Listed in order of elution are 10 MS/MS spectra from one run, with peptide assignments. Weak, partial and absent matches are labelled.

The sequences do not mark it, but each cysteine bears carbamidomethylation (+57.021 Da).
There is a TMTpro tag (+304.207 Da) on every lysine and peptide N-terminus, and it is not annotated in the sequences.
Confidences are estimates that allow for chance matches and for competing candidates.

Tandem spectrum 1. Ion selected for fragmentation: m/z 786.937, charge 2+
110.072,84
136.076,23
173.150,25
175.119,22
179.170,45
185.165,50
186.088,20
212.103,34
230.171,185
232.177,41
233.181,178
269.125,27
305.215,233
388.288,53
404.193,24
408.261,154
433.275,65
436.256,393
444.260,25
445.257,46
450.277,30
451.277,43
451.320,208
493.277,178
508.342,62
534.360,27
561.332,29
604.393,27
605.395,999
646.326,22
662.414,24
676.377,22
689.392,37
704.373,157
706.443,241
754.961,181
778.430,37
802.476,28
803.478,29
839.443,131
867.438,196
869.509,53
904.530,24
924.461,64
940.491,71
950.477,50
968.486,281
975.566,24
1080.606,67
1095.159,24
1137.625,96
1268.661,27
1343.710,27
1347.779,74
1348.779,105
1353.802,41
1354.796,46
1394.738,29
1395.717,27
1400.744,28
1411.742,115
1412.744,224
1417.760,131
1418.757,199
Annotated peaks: Y immonium at 136.08 | internal-PN at 212.10 | internal-GPN at 269.13 | cleaved tag at 305.22 | a1 at 408.26 | b1 at 436.26 | y1 at 451.32 | b2 at 493.28 | y2 at 508.34 | y3 at 605.40 | a4 at 676.38 | b4 at 704.37 | y4 at 706.44 | precursor-NH3²⁺ at 778.43 | a5 at 839.44 | b5 at 867.44 | y5 at 869.51 | a6 at 940.49 | b6-H2O at 950.48 | b6 at 968.49 | y7 at 1080.61 | y8 at 1137.63
Call: MGPNYTPGK
Certainty: near certain, 99%
Calculated mass: 1571.8627 Da

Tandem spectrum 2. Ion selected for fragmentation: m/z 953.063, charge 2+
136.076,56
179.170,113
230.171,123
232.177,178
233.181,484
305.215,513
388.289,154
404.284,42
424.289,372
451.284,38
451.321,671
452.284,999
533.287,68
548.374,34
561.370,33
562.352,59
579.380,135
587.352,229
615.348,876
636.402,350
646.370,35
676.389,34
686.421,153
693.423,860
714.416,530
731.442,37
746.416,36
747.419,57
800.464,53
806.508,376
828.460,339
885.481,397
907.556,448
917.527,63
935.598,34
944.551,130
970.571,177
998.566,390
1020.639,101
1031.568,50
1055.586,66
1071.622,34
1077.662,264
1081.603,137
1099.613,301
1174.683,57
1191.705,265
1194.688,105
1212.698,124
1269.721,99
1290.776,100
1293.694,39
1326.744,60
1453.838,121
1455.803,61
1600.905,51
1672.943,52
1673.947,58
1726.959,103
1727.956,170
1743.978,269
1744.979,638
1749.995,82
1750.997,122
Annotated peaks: Y immonium at 136.08 | cleaved tag at 305.22 | a1 at 424.29 | y1 at 451.32 | b1 at 452.28 | y2-H2O at 561.37 | y2-NH3 at 562.35 | y2 at 579.38 | a2 at 587.35 | b2 at 615.35 | y3 at 636.40 | a3 at 686.42 | y4 at 693.42 | b3 at 714.42 | a4 at 800.46 | y5 at 806.51 | b4 at 828.46 | b5 at 885.48 | y6 at 907.56 | precursor-NH3²⁺ at 944.55 | a6 at 970.57 | b6 at 998.57 | y7 at 1020.64 | a7 at 1071.62 | y8 at 1077.66 | b7-H2O at 1081.60 | b7 at 1099.61 | y9-NH3 at 1174.68 | y9 at 1191.71 | b8-H2O at 1194.69 | b8 at 1212.70 | b9 at 1269.72 | y10 at 1290.78 | b10 at 1326.74 | y11 at 1453.84
Call: FYVNGLTLGGQK
Certainty: near certain, 99%
Calculated mass: 1904.1017 Da

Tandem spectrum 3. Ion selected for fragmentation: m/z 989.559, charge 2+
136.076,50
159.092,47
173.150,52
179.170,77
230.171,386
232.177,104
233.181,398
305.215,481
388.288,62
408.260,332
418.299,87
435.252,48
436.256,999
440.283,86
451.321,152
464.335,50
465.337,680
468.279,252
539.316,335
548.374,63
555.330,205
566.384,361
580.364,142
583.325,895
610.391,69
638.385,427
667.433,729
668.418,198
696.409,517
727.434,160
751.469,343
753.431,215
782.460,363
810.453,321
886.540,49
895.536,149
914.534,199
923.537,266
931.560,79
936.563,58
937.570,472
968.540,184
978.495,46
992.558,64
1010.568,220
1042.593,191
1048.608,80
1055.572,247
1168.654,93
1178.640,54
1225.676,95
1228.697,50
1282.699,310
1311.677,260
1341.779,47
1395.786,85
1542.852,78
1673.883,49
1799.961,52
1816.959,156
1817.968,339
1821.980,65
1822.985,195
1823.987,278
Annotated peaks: no assignments
Call: no peptide assigned

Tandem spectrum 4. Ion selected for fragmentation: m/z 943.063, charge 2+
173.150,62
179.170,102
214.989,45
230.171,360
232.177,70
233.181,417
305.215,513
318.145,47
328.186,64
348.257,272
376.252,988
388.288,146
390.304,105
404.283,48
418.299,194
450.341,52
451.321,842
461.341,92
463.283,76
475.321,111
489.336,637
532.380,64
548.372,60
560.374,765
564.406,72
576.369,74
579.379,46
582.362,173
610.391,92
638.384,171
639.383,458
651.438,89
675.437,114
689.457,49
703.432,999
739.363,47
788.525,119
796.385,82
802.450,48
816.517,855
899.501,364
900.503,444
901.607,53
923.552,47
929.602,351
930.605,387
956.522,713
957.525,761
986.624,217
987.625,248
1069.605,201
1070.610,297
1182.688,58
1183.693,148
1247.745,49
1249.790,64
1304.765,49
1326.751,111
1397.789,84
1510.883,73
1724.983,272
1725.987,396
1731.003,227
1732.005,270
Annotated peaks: cleaved tag at 305.22 | internal-GPY at 318.15 | internal-LAE(me) at 328.19 | a1 at 348.26 | b1 at 376.25 | y1 at 451.32 | a2 at 461.34 | b2 at 489.34 | a3 at 532.38 | b3 at 560.37 | y2 at 582.36 | y3 at 639.38 | a4 at 675.44 | b4 at 703.43 | a5 at 788.53 | y4 at 802.45 | b5 at 816.52 | y5 at 899.50 | a6 at 901.61 | b6 at 929.60 | b6 iso1 at 930.61 | y6 at 956.52 | y6 iso1 at 957.53 | b7 at 986.62 | b7 iso1 at 987.63 | y7 at 1069.61 | y8 at 1182.69
Call: ALAE(me)LLGPYGMK
Certainty: very likely, 90%
Calculated mass: 1884.1040 Da

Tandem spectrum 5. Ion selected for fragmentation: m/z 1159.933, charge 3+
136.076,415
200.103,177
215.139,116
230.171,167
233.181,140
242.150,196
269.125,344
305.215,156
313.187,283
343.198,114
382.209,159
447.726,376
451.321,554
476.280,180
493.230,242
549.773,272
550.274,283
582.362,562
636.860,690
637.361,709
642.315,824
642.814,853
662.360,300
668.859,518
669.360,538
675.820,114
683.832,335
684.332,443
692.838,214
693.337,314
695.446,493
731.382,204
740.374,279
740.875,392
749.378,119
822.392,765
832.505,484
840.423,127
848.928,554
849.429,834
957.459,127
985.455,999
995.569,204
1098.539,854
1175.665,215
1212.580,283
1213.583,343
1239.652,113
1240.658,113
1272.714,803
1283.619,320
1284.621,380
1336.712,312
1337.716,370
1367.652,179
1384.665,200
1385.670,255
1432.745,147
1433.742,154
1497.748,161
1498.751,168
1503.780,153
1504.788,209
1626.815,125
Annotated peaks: Y immonium at 136.08 | cleaved tag at 305.22 | internal-LQA at 313.19 | internal-TLQ at 343.20 | y1 at 451.32 | b2 at 476.28 | y2 at 582.36 | y8-CH4SO²⁺ at 636.86 | y8-CH4SO²⁺ iso1 at 637.36 | b3 at 662.36 | y8²⁺ at 668.86 | y8²⁺ iso1 at 669.36 | y3 at 695.45 | b4 at 822.39 | y4 at 832.51 | a5 at 957.46 | b5 at 985.46 | y5 at 995.57 | b6 at 1098.54 | y7-CH4SO at 1175.67 | b7 at 1212.58 | b7 iso1 at 1213.58 | y7 at 1239.65 | y7 iso1 at 1240.66 | y8-CH4SO at 1272.71 | b8 at 1283.62 | b8 iso1 at 1284.62 | y8 at 1336.71 | y8 iso1 at 1337.72 | b9-NH3 at 1367.65 | b9 at 1384.67 | b9 iso1 at 1385.67 | y9-CH4SO at 1432.75 | y9-CH4SO iso1 at 1433.74 | b10 at 1497.75 | b10 iso1 at 1498.75 | y10-CH4SO at 1503.78 | y10-CH4SO iso1 at 1504.79
Call: GNWCYINATLQALVACPPM(ox)YHLMK isolated at M+2
Certainty: near certain, 99%
Calculated mass: 3474.7570 Da

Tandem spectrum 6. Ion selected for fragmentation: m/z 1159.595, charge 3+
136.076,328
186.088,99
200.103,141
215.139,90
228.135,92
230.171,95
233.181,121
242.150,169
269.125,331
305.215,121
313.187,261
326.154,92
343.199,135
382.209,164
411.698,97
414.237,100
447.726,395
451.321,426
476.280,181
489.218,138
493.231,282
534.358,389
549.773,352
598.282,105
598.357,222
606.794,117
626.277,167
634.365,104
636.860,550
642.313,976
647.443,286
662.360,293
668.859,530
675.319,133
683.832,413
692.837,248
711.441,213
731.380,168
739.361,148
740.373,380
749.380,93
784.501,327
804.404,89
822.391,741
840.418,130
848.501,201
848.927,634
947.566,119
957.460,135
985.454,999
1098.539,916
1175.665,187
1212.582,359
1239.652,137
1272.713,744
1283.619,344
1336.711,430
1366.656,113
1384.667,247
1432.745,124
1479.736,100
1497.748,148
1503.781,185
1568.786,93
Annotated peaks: Y immonium at 136.08 | internal-NA at 186.09 | internal-QA at 200.10 | internal-TL at 215.14 | internal-IN at 228.14 | internal-LQ at 242.15 | cleaved tag at 305.22 | internal-LQA at 313.19 | internal-PPM at 326.15 | internal-TLQ at 343.20 | internal-ATLQ at 414.24 | y1 at 451.32 | b2 at 476.28 | internal-PPMY at 489.22 | y2-CH4SO at 534.36 | y2 at 598.36 | internal-PPMYH at 626.28 | a3 at 634.37 | y8-CH4SO²⁺ at 636.86 | internal-PMYHL at 642.31 | y3-CH4SO at 647.44 | b3 at 662.36 | y8²⁺ at 668.86 | y3 at 711.44 | internal-PPMYHL at 739.36 | y4-CH4SO at 784.50 | b4 at 822.39 | y4 at 848.50 | y5-CH4SO at 947.57 | a5 at 957.46 | b5 at 985.45 | b6 at 1098.54 | y7-CH4SO at 1175.67 | b7 at 1212.58 | y7 at 1239.65 | y8-CH4SO at 1272.71 | b8 at 1283.62 | y8 at 1336.71 | b9-H2O at 1366.66 | b9 at 1384.67 | y9-CH4SO at 1432.75 | b10-H2O at 1479.74 | b10 at 1497.75 | y10-CH4SO at 1503.78
Call: GNWCYINATLQALVACPPMYHLM(ox)K isolated at M+1
Certainty: near certain, 99%
Calculated mass: 3474.7570 Da

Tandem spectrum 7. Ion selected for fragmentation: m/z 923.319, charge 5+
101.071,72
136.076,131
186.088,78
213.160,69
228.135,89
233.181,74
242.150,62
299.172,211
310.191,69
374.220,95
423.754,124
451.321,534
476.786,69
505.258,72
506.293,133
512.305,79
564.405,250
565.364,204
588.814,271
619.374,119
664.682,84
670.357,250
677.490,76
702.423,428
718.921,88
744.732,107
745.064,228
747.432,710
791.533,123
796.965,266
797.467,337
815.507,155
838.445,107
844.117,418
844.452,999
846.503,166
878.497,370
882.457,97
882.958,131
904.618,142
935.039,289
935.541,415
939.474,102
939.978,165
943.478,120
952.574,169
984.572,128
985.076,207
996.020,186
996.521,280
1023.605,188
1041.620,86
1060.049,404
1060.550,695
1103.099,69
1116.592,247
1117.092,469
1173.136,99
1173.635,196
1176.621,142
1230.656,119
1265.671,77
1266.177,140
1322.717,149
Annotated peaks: Q immonium at 101.07 | Y immonium at 136.08 | internal-NA at 186.09 | internal-LV at 213.16 | internal-NL at 228.14 | internal-LQ at 242.15 | internal-INA at 299.17 | y1 at 451.32 | y5²⁺ at 476.79 | b2 at 506.29 | y6²⁺ at 512.31 | y2 at 565.36 | b3 at 619.37 | y3 at 702.42 | y10²⁺ at 718.92 | b4 at 747.43 | y12²⁺ at 796.97 | y12²⁺ iso1 at 797.47 | y4 at 815.51 | b5 at 846.50 | y13²⁺ at 878.50 | b13²⁺ at 882.46 | b13²⁺ iso1 at 882.96 | y14²⁺ at 935.04 | y5-NH3 at 935.54 | b14²⁺ at 939.47 | b14²⁺ iso1 at 939.98 | y5 at 952.57 | y15²⁺ at 984.57 | y15²⁺ iso1 at 985.08 | b15²⁺ at 996.02 | b15²⁺ iso1 at 996.52 | y6 at 1023.61 | b16²⁺ at 1060.05 | b16²⁺ iso1 at 1060.55 | b17²⁺ at 1116.59 | b17²⁺ iso1 at 1117.09 | b18²⁺ at 1173.14 | b18²⁺ iso1 at 1173.64 | b8 at 1176.62 | b20²⁺ at 1265.67 | b20²⁺ iso1 at 1266.18
Call: SNLQVSNEPGNRYNLQLINALVLYVGTQAIAHIHNK isolated at M+2
Certainty: likely, 80%
Could also be: SNLQVSNEPGNRYNLQLIN(deam)ALVLYVGTQAIAHIHNK isolated at M+1 [long shot, 15%]
A deamidated peptide is hard to tell from a heavier isotope of the unmodified one.

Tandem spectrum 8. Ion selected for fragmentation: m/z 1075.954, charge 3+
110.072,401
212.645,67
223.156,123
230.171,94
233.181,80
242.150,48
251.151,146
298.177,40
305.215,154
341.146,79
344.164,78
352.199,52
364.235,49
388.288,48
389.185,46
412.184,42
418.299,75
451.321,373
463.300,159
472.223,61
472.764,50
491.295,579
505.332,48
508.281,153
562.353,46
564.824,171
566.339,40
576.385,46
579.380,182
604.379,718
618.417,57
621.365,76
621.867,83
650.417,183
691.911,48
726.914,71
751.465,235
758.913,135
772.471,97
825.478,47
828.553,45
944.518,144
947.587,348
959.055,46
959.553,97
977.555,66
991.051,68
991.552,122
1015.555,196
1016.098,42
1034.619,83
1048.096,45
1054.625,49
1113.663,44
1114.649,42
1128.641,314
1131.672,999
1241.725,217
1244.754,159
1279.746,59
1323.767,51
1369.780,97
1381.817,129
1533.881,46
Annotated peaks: H immonium at 110.07 | internal-IH-CO at 223.16 | internal-LQ at 242.15 | internal-IH at 251.15 | internal-LPS at 298.18 | cleaved tag at 305.22 | internal-PAGD at 341.15 | internal-TIH at 352.20 | internal-IHL at 364.24 | internal-LQM(ox) at 389.19 | internal-PAGDA at 412.18 | y1 at 451.32 | a1 at 463.30 | b1 at 491.30 | y2-NH3 at 562.35 | y8²⁺ at 566.34 | a2 at 576.39 | y2 at 579.38 | b2 at 604.38 | y3 at 650.42 | y4 at 751.47 | b4 at 772.47 | b6 at 944.52 | y6 at 947.59 | b15²⁺ at 991.05 | b15²⁺ iso1 at 991.55 | b7 at 1015.56 | y7 at 1034.62 | y8-H2O at 1113.66 | y8-NH3 at 1114.65 | b8 at 1128.64 | y8 at 1131.67 | b9 at 1241.73 | y9 at 1244.75 | b10 at 1369.78 | y10 at 1381.82
Call: WLPAGDALLQM(ox)ITIHLPSPVTAQK isolated at M+1
Certainty: very likely, 90%
Calculated mass: 3223.8288 Da

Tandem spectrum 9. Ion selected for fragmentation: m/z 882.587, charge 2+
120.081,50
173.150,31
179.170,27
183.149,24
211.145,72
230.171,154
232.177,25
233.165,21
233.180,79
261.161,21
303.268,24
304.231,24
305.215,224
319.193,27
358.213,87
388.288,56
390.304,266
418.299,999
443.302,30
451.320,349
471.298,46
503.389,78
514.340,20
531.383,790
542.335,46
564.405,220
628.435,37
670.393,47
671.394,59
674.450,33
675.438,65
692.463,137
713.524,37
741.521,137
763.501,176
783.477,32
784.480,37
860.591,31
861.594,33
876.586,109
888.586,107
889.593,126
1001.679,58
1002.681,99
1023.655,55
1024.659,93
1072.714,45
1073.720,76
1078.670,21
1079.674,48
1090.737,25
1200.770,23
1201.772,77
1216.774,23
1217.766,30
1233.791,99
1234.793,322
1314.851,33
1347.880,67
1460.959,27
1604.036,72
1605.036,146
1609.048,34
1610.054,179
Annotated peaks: F immonium at 120.08 | internal-LP-CO at 183.15 | internal-LP at 211.15 | internal-LF-CO at 233.17 | internal-LF at 261.16 | cleaved tag at 305.22 | internal-PLF at 358.21 | a1 at 390.30 | b1 at 418.30 | y1 at 451.32 | internal-LPLF at 471.30 | a2 at 503.39 | b2 at 531.38 | internal-PLFLA at 542.34 | y2 at 564.41 | b3 at 628.44 | internal-PLFLAQ at 670.39 | y3-H2O at 674.45 | y3-NH3 at 675.44 | y3 at 692.46 | a4 at 713.52 | b4 at 741.52 | y4 at 763.50 | a5 at 860.59 | a5 iso1 at 861.59 | y5 at 876.59 | b5 at 888.59 | b6 at 1001.68 | y6 at 1023.66 | b7 at 1072.71 | b8 at 1200.77 | y8-NH3 at 1216.77 | y8 at 1233.79
Call: LLPLFLAQLK
Certainty: near certain, 99%
Calculated mass: 1763.1570 Da

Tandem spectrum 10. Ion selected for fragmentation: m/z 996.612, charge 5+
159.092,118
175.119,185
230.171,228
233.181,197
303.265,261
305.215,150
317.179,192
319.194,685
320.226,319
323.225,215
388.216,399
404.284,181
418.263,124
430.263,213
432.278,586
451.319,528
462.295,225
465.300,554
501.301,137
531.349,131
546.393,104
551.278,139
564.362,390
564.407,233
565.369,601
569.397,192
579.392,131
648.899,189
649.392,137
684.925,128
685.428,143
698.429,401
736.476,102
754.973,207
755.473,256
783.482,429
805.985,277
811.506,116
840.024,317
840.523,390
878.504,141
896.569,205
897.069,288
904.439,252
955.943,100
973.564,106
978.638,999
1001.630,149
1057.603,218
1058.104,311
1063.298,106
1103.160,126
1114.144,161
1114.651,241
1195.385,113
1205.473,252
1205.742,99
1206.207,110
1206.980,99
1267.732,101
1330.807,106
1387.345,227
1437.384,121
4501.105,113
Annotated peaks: W immonium at 159.09 | y1 at 175.12 | cleaved tag at 305.22 | b3²⁺ at 462.30 | b6²⁺ at 648.90 | y12²⁺ at 684.93 | y12²⁺ iso1 at 685.43 | b7²⁺ at 698.43 | b8²⁺ at 754.97 | b8²⁺ iso1 at 755.47 | b9²⁺ at 783.48 | y14²⁺ at 805.99 | b10²⁺ at 840.02 | b10²⁺ iso1 at 840.52 | b11²⁺ at 896.57 | b11²⁺ iso1 at 897.07 | y19²⁺ at 1057.60 | y19²⁺ iso1 at 1058.10 | b14²⁺ at 1103.16 | y20²⁺ at 1114.14 | y20²⁺ iso1 at 1114.65
Call: EGKPYLVLGLLWQVIKIGLFADIELSRNEALIALLR isolated at M+2
Certainty: very likely, 90%
Calculated mass: 4975.9816 Da

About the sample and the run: organism=Homo sapiens. Cells heated 3 min at 8 temperatures (41–63 °C), freeze-thaw lysis, soluble fraction digested with Lys-C/trypsin, TMTpro 16-plex labeled (two cell lines per set), HiRIEF fractionation (pI 3-10), nanoLC C18 on Q Exactive HF, DDA top5 HCD. Conditions of this sample: material: cells; health: childhood B cell precursor acute lymphoblastic leukemia; extract: soluble protein after heat treatment; fraction: 56. The sample was digested using trypsin. Instrument and fragmentation method: Q Exactive HF, HCD.